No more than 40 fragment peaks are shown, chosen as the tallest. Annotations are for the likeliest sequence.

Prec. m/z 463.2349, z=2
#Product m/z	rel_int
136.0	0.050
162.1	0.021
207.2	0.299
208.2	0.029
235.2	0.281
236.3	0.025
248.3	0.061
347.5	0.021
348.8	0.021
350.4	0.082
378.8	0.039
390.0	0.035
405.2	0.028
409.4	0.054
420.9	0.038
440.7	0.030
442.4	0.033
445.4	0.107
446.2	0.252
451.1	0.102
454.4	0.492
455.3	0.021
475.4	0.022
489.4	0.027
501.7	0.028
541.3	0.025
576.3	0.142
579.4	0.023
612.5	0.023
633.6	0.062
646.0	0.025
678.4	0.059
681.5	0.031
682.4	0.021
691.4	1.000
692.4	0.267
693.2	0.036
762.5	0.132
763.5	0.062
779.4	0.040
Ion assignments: y2+ = 248.3; y4+ = 475.4; y5+ = 576.3; y6+ = 691.4; y7+ = 762.5; b2+ = 235.2; b3+ = 350.4; b5+ = 579.4; b6+ = 678.4; b7+ = 779.4; a2+ = 207.2; precursor-H2O++ = 454.4; y6+ iso1 = 692.4; y7+ iso1 = 763.5
Peptide matches:
- YADTQVTK	0.99
Modified residues: none | Elemental formula: C40H64N10O15 | Calculated monoisotopic mass: 924.4553 Da | Precursor error: -0.0 ppm | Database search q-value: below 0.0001 | Stretches of unproven order: none

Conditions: Species in the dataset: Bathymodiolus thermophilus and Bathymodiolus azoricus. Experimental condition: material: gill tissue. The proteins underwent trypsin digestion. The fragment scans are low resolution (about ±0.5 m/z).